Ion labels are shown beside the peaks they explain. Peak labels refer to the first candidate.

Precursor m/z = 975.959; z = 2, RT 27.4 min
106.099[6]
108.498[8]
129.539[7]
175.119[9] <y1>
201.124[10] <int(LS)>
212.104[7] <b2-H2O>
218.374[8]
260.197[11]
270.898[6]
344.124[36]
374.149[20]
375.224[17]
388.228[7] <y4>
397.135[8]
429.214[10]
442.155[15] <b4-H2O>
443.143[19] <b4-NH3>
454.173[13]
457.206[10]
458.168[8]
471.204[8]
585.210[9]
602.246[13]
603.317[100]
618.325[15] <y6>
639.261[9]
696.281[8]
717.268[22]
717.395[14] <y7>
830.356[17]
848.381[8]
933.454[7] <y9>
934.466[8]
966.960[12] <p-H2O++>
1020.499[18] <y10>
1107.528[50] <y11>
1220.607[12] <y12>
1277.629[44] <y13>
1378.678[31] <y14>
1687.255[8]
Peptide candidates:
1. QTDDLTGLSSSEVTEAAAR	0.90
PTMs: none
Formula: C78H131N23O35
Monoisotopic mass: 1949.9178 Da
Bond coverage: 10 of 18
Source protein: DNA-directed RNA polymerase subunit beta' (rpoC, A0A191W0Z3)
Location: 1049-1067
Measured neutral mass: 1949.903 Da
Residues the ladder does not order: Q1-L5, S11-E12, T14-E15

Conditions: The study covers Vibrio anguillarum and Elsinorevirus NO16. The proteins had been digested by trypsin. Spectra were recorded on Orbitrap Exploris 240 using HCD fragmentation.